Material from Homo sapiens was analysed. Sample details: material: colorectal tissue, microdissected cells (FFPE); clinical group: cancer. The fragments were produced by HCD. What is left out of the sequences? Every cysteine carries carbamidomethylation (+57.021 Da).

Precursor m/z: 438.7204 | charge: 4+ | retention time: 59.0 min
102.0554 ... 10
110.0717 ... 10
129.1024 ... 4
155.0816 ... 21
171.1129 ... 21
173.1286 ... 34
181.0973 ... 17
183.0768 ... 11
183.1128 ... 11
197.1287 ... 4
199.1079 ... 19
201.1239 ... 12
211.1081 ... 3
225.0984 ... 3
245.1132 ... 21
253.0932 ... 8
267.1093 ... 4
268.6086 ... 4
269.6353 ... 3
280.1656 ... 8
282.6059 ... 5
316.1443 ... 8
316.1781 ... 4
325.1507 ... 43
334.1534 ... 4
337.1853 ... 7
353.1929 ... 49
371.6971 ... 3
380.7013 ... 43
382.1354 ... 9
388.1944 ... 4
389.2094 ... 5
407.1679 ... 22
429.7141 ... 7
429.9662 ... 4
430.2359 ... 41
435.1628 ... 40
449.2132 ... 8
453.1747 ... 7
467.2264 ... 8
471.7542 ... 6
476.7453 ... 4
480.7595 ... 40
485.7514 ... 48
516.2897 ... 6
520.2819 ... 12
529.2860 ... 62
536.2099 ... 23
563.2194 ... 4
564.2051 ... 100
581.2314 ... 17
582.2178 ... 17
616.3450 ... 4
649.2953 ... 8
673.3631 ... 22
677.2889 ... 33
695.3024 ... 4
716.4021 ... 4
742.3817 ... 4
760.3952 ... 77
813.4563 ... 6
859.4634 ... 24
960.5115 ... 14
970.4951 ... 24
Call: EADHEIPTVSGSRKPE
Certainty: firm
Alternative assignments: none in contention
PTMs: none | Chemical formula: C73H118N22O28 | Calculated mass: 1750.8486 Da | Error: +2.2 ppm | Share of listed intensity explained: 73% | Protein: Sodium- and chloride-dependent neutral and basic amino acid transporter B(0+) (SLC6A14, Q9UN76) | Residues: 627-642 | Taxon: Homo sapiens | Neutral mass: 1750.852 Da | Residues whose order the peaks leave open: E1-H4, S12-K14, P15-E16
Peak identities:
102.0554 ... 10 "a1"
110.0717 ... 10 "imm. H"
129.1024 ... 4 "?"
155.0816 ... 21 "?"
171.1129 ... 21 "internal PT-28"
173.1286 ... 34 "internal TV-28"
181.0973 ... 17 "internal PT-18"
183.0768 ... 11 "b2-18"
183.1128 ... 11 "internal TV-18"
197.1287 ... 4 "?"
199.1079 ... 19 "internal PT"
201.1239 ... 12 "internal TV"
211.1081 ... 3 "?"
225.0984 ... 3 "internal DH-28"
245.1132 ... 21 "y2"
253.0932 ... 8 "internal DH"
267.1093 ... 4 "internal HE"
268.6086 ... 4 "?"
269.6353 ... 3 "?"
280.1656 ... 8 "?"
282.6059 ... 5 "b5-18^2"
316.1443 ... 8 "?"
316.1781 ... 4 "?"
325.1507 ... 43 "?"
334.1534 ... 4 "?"
337.1853 ... 7 "y6^2"
353.1929 ... 49 "y10^3"
371.6971 ... 3 "y7-18^2"
380.7013 ... 43 "y7^2"
382.1354 ... 9 "internal DHE"
388.1944 ... 4 "internal SGSR"
389.2094 ... 5 "?"
407.1679 ... 22 "?"
429.7141 ... 7 "?"
429.9662 ... 4 "?"
430.2359 ... 41 "y8^2"
435.1628 ... 40 "b4-18"
449.2132 ... 8 "?"
453.1747 ... 7 "b4"
467.2264 ... 8 "?"
471.7542 ... 6 "y9-18^2"
476.7453 ... 4 "?"
480.7595 ... 40 "y9^2"
485.7514 ... 48 "?"
516.2897 ... 6 "?"
520.2819 ... 12 "y10-18^2"
529.2860 ... 62 "y10^2"
536.2099 ... 23 "?"
563.2194 ... 4 "?"
564.2051 ... 100 "b5-18"
581.2314 ... 17 "?"
582.2178 ... 17 "b5"
616.3450 ... 4 "y5"
649.2953 ... 8 "?"
673.3631 ... 22 "y6"
677.2889 ... 33 "b6-18"
695.3024 ... 4 "b6"
716.4021 ... 4 "?"
742.3817 ... 4 "y7-18"
760.3952 ... 77 "y7"
813.4563 ... 6 "?"
859.4634 ... 24 "y8"
960.5115 ... 14 "y9"
970.4951 ... 24 "?"